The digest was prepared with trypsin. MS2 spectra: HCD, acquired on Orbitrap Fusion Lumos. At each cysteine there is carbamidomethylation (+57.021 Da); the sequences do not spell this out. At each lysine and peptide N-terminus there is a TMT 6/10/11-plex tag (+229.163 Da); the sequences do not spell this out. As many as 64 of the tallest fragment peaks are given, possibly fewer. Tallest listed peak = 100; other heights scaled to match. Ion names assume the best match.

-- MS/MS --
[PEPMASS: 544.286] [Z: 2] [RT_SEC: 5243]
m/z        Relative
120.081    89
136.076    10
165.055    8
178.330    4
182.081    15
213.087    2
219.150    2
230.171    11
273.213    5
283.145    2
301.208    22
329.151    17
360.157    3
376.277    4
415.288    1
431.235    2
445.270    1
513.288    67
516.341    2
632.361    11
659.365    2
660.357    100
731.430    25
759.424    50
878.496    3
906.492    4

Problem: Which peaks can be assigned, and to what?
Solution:
immonium F: 120.081
immonium Y: 136.076
y1: 182.081
int PD: 213.087
cleaved tag: 230.171
a1: 273.213
b1: 301.208
y2: 329.151
int PDF: 360.157
b3: 513.288
a4: 632.361
b4: 660.357
a5: 731.430
b5: 759.424
a6: 878.496
b6: 906.492

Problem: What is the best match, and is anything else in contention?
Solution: APDFVFY
Confidence: 98%

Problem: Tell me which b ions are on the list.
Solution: b1, b3, b4, b5 and b6.

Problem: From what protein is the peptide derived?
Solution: Moesin (MSN, P26038), residues 264 to 270 (not unique: other genes encoding it, 2).

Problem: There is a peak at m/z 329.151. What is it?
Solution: Ion: y2. m/z: 329.151. Corresponds to the last 2 residues (FY), charge 1+.

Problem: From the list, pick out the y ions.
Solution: y1 and y2.